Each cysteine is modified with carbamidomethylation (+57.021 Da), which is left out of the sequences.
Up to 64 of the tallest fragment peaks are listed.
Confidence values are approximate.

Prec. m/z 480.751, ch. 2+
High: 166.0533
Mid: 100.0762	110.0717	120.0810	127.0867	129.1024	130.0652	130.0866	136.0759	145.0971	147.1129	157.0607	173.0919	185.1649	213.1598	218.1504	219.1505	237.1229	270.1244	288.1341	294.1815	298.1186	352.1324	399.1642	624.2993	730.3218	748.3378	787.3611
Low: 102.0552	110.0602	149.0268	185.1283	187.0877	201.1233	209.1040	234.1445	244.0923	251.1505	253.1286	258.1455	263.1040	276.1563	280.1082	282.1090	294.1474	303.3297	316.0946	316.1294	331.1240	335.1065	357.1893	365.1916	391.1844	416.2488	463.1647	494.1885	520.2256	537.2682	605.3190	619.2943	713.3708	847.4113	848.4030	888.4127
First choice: LVEVEDEK (0.90)
Mods: none | Elemental formula: C41H69N9O17 | Calculated mass: 959.4811 Da | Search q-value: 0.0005 | Residues whose order the peaks leave open: none
Annotation: y1 (147.1129); y2 (276.1563); y3 (391.1844); y4 (520.2256); y5 (619.2943); y6 (748.3378); y7 (847.4113); b2 (213.1598); y1-H2O (129.1024); y1-NH3 (130.0866); y2-H2O (258.1455); y6-H2O (730.3218); a2 (185.1649); imm. E (102.0552)

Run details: Digest: trypsin. The method of fragmentation was HCD.